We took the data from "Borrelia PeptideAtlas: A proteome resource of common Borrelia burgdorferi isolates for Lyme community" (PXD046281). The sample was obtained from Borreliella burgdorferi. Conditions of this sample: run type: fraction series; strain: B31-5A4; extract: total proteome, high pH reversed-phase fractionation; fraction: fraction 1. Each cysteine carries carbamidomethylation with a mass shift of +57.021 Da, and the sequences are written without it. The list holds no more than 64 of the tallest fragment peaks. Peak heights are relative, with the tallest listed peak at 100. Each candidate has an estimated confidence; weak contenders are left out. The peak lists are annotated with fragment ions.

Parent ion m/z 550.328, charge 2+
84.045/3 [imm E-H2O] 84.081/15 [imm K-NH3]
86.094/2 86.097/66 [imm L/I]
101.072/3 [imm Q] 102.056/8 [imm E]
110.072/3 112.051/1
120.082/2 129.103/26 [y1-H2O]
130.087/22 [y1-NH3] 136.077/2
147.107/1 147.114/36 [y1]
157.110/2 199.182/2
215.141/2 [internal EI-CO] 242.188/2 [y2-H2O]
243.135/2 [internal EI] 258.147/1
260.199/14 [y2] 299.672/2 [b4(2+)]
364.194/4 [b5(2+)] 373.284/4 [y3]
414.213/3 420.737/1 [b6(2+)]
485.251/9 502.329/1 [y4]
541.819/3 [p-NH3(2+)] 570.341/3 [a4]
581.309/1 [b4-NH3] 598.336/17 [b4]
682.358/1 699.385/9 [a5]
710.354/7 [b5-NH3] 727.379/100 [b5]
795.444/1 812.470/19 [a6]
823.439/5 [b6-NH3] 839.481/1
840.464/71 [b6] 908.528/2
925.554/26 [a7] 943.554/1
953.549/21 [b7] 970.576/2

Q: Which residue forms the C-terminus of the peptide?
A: K (lysine).

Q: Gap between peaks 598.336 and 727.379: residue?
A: Taking the difference yields 129.043, in agreement with glutamate (E), residue mass 129.043.

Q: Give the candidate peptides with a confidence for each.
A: (ac)-WKIQEIIK
Reliability: 95%

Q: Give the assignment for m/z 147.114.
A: The ion observed at m/z 147.114 is y1. It represents the last residue (K), charge 1+.

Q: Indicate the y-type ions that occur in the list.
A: y1, y2, y3 and y4.

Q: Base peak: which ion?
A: m/z 727.379 is identified as b5, representing the first 5 residues (WKIQE), charge 1+.